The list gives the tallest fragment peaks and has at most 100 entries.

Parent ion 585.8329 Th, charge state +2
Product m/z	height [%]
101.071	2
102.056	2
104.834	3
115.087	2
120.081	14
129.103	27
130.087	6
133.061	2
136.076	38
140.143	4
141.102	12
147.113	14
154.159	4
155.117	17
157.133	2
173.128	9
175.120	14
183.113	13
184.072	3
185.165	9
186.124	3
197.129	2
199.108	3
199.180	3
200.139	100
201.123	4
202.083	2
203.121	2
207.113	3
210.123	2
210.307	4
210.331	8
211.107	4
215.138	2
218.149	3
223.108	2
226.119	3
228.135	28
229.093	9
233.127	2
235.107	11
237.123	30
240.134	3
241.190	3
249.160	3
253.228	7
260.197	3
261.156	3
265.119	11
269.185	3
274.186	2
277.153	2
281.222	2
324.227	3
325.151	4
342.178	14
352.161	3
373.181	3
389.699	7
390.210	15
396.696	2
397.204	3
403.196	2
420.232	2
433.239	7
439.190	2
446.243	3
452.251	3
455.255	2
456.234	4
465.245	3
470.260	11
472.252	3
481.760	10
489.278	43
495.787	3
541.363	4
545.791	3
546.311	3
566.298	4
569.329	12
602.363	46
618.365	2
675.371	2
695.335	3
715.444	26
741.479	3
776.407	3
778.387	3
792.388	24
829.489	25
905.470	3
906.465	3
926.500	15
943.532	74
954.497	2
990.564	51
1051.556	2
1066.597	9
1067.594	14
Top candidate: NINNLIVNTR
Reliability: secure, 99%
Chemical formula: C49H87N17O16; Calculated monoisotopic mass: 1169.6517 Da; Precursor error: -0.4 ppm; Matched intensity: 45%; Cleavages seen: 7 of 9; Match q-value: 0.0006; Protein: Transcriptional regulator, sigma-54-dependent (CD630_23830, Q181W8); Species: Clostridioides difficile; Measured neutral mass: 1169.651 Da; Residues whose order the peaks leave open: N1-I2, N8-T9
Assignments:
  175.12 y1
  390.21 y3
  489.28 y4
  602.36 y5
  715.44 y6
  829.49 y7
  943.53 y8
  228.14 b2
  342.18 b3
  373.18 y3-NH3
  472.25 y4-NH3
  926.50 y8-NH3
  210.12 b2-H2O
  211.11 b2-NH3
  325.15 b3-NH3
  439.19 b4-NH3
  200.14 a2
  229.09 int(NN)

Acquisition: The biological material was derived from Clostridioides difficile 630. Sample details: strain: 630; material: spores; extract: total spore proteins, urea 8 M. The proteins were cleaved with trypsin. For these measurements the instrument was Q Exactive HF and fragmentation was done by HCD.